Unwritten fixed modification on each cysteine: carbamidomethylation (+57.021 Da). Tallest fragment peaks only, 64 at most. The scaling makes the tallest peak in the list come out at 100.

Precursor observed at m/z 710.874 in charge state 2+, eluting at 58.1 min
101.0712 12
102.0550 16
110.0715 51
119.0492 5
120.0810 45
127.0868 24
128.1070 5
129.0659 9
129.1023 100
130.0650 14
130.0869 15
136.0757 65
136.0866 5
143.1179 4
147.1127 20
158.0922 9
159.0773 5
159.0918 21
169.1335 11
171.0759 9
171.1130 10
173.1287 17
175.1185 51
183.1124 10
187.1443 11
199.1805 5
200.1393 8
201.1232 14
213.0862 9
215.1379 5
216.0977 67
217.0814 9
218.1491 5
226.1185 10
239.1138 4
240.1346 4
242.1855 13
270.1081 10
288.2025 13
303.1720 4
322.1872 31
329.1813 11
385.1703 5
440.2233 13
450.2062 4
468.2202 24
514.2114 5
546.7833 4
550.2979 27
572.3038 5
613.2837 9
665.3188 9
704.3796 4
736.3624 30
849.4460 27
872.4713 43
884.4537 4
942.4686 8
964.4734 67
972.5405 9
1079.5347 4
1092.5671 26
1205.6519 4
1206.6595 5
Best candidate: TNLKDIADVEFR (prob. 99%)
Mods: none
Molecular formula: C62H101N17O21
Calculated monoisotopic mass: 1419.7358 Da
Share of listed intensity explained: 39%
Species: Dreissena polymorpha
Order not fixed by the main ion series: T1-N2, V9-E10
Peak identities: 102.0550: imm. E, 120.0810: imm. F, 158.0922: y1-NH3, 175.1185: y1, 216.0977: b2, 322.1872: y2, 329.1813: b3, 546.7833: y9++, 550.2979: y4, 572.3038: b5, 665.3188: y5, 736.3624: y6, 849.4460: y7, 964.4734: y8, 1092.5671: y9, 1205.6519: y10, 1206.6595: y10 13C

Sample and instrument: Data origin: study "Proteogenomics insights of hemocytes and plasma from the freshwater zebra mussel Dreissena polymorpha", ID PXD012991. Taxonomy: Dreissena polymorpha. Proteolytic enzyme: trypsin. What were the spectra measured on? Q Exactive.